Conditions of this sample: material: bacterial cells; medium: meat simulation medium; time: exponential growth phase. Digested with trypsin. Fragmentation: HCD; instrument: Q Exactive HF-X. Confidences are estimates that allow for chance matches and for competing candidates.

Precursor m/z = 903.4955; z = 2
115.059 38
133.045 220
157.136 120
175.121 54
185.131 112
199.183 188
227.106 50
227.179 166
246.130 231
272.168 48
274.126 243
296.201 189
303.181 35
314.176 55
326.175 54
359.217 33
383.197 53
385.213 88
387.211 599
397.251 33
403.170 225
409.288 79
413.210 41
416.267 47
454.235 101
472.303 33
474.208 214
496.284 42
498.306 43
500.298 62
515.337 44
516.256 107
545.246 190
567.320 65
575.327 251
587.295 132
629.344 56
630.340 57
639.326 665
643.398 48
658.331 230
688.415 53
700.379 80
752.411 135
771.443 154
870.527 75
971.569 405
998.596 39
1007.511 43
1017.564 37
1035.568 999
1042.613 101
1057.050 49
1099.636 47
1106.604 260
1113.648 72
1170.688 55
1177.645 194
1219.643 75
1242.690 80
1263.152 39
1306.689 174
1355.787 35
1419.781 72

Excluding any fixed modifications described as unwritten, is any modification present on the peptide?
Yes. Reportable: carbamidomethylation on C3 and oxidation on M13.

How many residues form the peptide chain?
The peptide is 16 residues long.

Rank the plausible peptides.
IIC(cam)IEAAPSVLPM(ox)FTK, 99%

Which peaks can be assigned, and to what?
133.045 (Imm-C(cam)), 199.183 (a2), 227.179 (b2), 246.130 (int. IC(cam)-CO), 274.126 (int. IC(cam)), 314.176 (int. IEA), 359.217 (a3), 385.213 (int. IEAA), 387.211 (b3), 397.251 (int. PSVL), 403.170 (int. C(cam)IE), 472.303 (a4), 474.208 (int. C(cam)IEA), 500.298 (b4), 516.256 (int. IC(cam)IE), 575.327 (y5-CH4SO), 629.344 (b5), 639.326 (y5), 688.415 (y6-CH4SO), 700.379 (b6), 752.411 (y6), 971.569 (y9-CH4SO), 1017.564 (y9-H2O), 1035.568 (y9), 1042.613 (y10-CH4SO), 1106.604 (y10), 1113.648 (y11-CH4SO), 1177.645 (y11), 1242.690 (y12-CH4SO), 1306.689 (y12), 1419.781 (y13)

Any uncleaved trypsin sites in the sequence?
None were missed.

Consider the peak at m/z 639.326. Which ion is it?
That peak, m/z 639.326, is y5: the last 5 residues (PMFTK), charge 1+.